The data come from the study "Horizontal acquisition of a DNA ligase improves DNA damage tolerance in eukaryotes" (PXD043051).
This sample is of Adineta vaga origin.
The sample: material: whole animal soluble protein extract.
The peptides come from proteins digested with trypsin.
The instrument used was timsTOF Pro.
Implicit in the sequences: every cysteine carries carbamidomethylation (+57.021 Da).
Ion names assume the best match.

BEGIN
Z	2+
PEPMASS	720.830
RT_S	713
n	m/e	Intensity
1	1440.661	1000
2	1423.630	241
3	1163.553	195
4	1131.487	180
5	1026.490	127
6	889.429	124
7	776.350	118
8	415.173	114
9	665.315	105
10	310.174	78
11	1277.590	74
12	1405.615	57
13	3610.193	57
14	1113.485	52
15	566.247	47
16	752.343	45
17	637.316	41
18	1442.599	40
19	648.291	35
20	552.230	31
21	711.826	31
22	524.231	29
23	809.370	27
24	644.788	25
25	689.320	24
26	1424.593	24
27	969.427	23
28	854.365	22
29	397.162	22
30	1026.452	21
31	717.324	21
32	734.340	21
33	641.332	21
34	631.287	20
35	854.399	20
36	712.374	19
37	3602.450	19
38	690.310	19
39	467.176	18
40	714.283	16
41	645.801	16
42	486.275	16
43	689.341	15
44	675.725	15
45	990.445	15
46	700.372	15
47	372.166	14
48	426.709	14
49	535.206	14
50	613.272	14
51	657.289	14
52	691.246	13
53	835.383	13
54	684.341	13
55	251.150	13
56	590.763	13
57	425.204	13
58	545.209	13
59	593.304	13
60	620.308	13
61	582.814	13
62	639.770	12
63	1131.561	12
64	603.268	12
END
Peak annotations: internal-HL at 251.150, y2 at 310.174, b3-H2O at 397.162, b3 at 415.173, y3 at 425.204, internal-STYD at 467.176, b4-NH3 at 535.206, b4 at 552.230, b9++ at 566.247, a5 at 637.316, b5-NH3 at 648.291, b5 at 665.315, y5 at 689.320, precursor-H2O++ at 711.826, b6-H2O at 734.340, b6 at 752.343, y6 at 776.350, b7-H2O at 835.383, y7 at 889.429, y8 at 1026.490, b9-H2O at 1113.485, b9 at 1131.487, y9 at 1163.553, y10 at 1277.590, precursor at 1440.661
Suggested sequence: YNHHLSTYDYK, 99%
Molecular formula: C66H89N17O20 | Calculated mass: 1439.6470 Da | Bond coverage: 8 of 10 | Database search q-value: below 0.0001 | Order taken from the database: T7-Y8, Y10-K11